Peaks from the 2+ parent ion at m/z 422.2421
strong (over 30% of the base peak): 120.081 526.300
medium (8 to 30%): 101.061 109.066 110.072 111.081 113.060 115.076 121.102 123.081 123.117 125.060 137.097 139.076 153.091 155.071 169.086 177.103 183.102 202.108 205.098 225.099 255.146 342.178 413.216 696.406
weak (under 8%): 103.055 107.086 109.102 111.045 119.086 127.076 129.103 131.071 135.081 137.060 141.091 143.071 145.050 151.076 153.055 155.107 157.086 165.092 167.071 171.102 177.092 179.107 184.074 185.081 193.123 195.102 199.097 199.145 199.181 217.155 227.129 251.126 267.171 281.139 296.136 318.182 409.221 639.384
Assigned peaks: y2 +HV = 255.146, y3 +S = 342.178, y4 +A = 413.216, y5 +L = 526.300, y6 +I = 639.384, y7 +G = 696.406, b2 +FG = 205.098, b3 +I = 318.182, a2 = 177.103, ASH internal = 296.136, LASH internal = 409.221, immonium H = 110.072, immonium F = 120.081
Best candidate: FGILASHV, very strong, 99%
Modified residues: none; Elemental formula: C40H62N10O10; Theoretical neutral mass: 842.4650 Da; Error: +5.5 ppm; Share of listed intensity explained: 40%; Bonds covered: 6 of 7; Neutral mass: 842.470 Da; Order not fixed by the main ion series: H7-V8

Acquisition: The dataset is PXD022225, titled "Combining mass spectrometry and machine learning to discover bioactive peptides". The sample material stems from Mus musculus. Sample details: material: brain; strain: C57BL/KS; genotype: Lepr db/+; health: lean control; time: age 15 weeks. Sample preparation did not include digestion with a protease. The fragments were produced by HCD.